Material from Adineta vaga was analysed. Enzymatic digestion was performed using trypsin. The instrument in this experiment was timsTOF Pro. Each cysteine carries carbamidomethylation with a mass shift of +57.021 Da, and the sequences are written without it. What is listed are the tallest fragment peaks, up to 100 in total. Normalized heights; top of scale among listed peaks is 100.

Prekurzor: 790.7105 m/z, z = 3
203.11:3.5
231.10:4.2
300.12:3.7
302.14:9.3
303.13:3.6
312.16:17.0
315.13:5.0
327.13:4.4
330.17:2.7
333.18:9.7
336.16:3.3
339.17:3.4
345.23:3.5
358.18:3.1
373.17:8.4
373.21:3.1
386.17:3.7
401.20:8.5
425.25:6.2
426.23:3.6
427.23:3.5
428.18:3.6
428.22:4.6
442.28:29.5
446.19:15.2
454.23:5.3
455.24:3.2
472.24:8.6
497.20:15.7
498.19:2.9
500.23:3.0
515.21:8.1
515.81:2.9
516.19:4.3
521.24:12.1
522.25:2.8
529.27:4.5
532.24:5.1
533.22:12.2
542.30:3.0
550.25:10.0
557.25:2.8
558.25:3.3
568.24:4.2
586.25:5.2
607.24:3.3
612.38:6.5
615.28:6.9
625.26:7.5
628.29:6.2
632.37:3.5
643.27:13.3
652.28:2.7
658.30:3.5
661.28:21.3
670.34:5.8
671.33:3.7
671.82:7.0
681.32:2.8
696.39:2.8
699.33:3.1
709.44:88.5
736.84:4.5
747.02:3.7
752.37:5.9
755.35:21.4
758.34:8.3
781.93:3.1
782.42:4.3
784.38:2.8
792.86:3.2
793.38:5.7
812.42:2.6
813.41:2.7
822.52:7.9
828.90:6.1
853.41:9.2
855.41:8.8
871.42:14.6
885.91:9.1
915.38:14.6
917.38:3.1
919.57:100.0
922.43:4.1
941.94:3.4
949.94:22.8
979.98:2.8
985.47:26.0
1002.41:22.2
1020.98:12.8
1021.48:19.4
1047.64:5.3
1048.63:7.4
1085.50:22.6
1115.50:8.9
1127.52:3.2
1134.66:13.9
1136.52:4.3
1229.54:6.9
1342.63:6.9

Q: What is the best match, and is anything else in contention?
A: {"VTEAAGADALELNLSCPHGMGEK": 0.99}

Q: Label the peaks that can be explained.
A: 333.18 is y3 +GEK; 521.24 is y5 +GM; 658.30 is y6 +H; 755.35 is y7 +P; 915.38 is y8 +C; 1002.41 is y9 +S; 1115.50 is y10 +L; 558.25 is y10(2+); 1229.54 is y11 +N; 615.28 is y11(2+); 1342.63 is y12 +L; 671.82 is y12(2+); 885.91 is y16(2+); 949.94 is y18(2+) +GA; 985.47 is y19(2+) +A; 1020.98 is y20(2+) +A; 1085.50 is y21(2+) +E; 330.17 is b3 +VTE; 401.20 is b4 +A; 472.24 is b5 +A; 529.27 is b6 +G; 1127.52 is y22-NH3(2+); 312.16 is b3-H2O; 454.23 is b5-H2O; 302.14 is int(TEA); 315.13 is int(AGAD); 373.17 is int(TEAA); 1021.48 is y20(2+) M+1

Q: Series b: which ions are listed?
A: b3, b4, b5 and b6.

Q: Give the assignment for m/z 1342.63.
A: For m/z 1342.63, the assignment is y12: the last 12 residues (LNLSCPHGMGEK), charge 1+.

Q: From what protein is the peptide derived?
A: Dihydropyrimidine dehydrogenase [NADP(+)] (B2ZF83), residues 665 to 687; it is shared, with other genes numbering 1.

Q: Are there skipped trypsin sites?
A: None present.